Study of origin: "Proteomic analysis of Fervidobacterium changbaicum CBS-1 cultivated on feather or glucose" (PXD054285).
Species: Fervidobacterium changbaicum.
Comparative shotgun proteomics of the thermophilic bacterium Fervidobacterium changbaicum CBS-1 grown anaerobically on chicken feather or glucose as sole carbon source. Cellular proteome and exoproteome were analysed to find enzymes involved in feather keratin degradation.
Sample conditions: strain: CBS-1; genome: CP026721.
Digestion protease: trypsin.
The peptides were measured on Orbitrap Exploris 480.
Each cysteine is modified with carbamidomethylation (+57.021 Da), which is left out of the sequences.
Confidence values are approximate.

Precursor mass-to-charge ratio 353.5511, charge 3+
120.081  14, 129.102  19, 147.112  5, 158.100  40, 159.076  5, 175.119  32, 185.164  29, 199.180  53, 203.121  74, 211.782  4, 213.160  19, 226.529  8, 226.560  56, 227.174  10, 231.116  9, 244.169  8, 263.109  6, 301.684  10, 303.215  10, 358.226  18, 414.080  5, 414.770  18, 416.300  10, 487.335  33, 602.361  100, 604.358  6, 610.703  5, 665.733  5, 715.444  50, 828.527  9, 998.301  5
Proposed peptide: MVLIDAIKR
Assignment confidence: near certain
Modified residues: none
Precursor mass error: -0.3 ppm
Cleavages seen: 7 of 8
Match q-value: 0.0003
Protein: Branched-chain amino acid ABC transporter substrate-binding protein (CBS1_07660, A0ABX5QSW6)
Measured neutral mass: 1057.631 Da
Residues whose order the peaks leave open: M1-V2
Fragment assignments: 175.119 (y1) | 185.164 (internal VL-CO) | 199.180 (internal LI-CO) | 203.121 (a2) | 213.160 (internal VL) | 227.174 (internal LI) | 231.116 (b2) | 244.169 (y4++) | 301.684 (y5++) | 303.215 (y2) | 358.226 (y6++) | 414.770 (y7++) | 416.300 (y3) | 487.335 (y4) | 602.361 (y5) | 715.444 (y6) | 828.527 (y7)